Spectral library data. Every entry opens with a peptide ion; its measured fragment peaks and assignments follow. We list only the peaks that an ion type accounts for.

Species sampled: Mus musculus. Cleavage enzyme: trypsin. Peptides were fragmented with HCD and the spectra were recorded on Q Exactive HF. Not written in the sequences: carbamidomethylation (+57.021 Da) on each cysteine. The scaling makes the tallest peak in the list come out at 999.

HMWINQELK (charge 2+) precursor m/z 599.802
129.1019 767 y1-H2O
130.0857 481 y1-NH3
147.1123 575 y1
241.1104 295 a2
260.1963 371 y2
269.1055 999 b2
372.1486 239 internal NQE
455.1830 258 b3
568.2671 262 b4
631.3381 225 y5
930.5031 472 y7
939.4030 223 b7
Certainty: confident, 99%

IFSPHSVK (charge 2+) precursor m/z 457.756
120.0806 999 imm. F
129.1019 526 y1-H2O
130.0860 272 y1-NH3
147.1125 377 y1
185.0912 101 internal SP
225.0978 233 internal HS
233.1640 642 a2
235.1186 328 internal PH
261.1595 150 b2
304.1394 190 internal SPH-H2O
322.1490 141 internal SPH
333.2112 173 y3
452.2574 138 y4-H2O
470.2698 297 y4
567.3228 355 y5
654.3547 368 y6
801.4276 338 y7
Certainty: confident, 99%